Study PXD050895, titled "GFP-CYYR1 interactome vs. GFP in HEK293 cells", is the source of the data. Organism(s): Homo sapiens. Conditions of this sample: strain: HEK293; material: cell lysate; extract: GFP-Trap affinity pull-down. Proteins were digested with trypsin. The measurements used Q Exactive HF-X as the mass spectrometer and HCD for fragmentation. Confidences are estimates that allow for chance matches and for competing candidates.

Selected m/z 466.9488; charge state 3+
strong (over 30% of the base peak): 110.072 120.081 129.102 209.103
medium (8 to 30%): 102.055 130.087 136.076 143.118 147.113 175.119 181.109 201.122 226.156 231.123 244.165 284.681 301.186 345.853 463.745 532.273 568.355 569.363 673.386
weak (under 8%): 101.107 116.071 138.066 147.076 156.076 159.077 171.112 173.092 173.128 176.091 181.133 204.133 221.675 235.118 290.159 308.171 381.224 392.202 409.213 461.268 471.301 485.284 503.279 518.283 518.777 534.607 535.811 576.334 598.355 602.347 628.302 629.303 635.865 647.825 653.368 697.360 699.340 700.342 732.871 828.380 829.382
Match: KTVTPAKAVTTPGK - firm, 99%
Modifications: none
Calculated mass: 1397.8242 Da
Precursor error: +0.3 ppm
Intensity explained: 28%
Bonds covered: 10 of 13
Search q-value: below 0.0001
Protein: Nucleolin (NCL, P19338)
Order taken from the database: T2-V3, P5-A6
Fragment assignments: 147.11 (y1 +K) | 204.13 (y2 +G) | 301.19 (y3 +P) | 503.28 (y5 +TT) | 602.35 (y6 +V) | 673.39 (y7 +A) | 485.28 (y10 2+ +PAK) | 535.81 (y11 2+ +T) | 635.87 (y13 2+ +TV) | 598.36 (b6) | 129.10 (y1-H2O) | 130.09 (y1-NH3) | 576.33 (y12-H2O 2+) | 101.11 (a1) | 461.27 (precursor-NH3 3+)
Looks chimeric with: RNEIDAEPPAKR, 3+, precursor 465.92. Ions: 175.12 (y1) | 471.30 (y4) | 568.36 (y5) | 628.30 (b5) | 699.34 (b6) | 828.38 (b7)